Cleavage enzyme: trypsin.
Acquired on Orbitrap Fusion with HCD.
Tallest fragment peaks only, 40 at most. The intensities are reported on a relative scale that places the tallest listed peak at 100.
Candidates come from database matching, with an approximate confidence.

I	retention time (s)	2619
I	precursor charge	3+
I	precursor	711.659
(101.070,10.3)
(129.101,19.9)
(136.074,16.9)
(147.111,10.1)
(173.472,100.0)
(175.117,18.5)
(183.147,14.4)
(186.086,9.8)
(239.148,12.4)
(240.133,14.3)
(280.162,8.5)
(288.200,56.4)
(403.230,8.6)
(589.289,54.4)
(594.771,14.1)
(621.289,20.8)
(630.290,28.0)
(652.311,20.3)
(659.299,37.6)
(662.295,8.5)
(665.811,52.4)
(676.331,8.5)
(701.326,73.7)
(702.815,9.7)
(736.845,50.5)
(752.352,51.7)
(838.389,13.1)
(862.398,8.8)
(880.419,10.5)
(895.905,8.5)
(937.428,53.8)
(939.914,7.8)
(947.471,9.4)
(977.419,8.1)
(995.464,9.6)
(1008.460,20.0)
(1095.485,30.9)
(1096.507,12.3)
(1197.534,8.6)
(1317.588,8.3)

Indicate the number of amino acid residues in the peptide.
18 residues in total.

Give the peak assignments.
{"175.117": "y1", "288.200": "y2", "403.230": "y3", "589.289": "y5", "752.352": "y6", "880.419": "y7", "937.428": "y8", "1008.460": "y9", "1095.485": "y10", "862.398": "y7-H2O", "239.148": "b2-H2O", "240.133": "b2-NH3", "1317.588": "b12-CH4SO", "101.070": "a1", "136.074": "Imm-Y"}

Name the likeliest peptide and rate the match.
QKFEEM(ox)QTSAGQYGEDLR - confident

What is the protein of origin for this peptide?
Keratin, type II cytoskeletal 8 (H4Q32_012268, A0ABQ8MPB2), residues 319 to 336.

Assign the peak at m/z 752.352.
mz=752.352; ion=y6; description=the last 6 residues (YGEDLR), charge 1+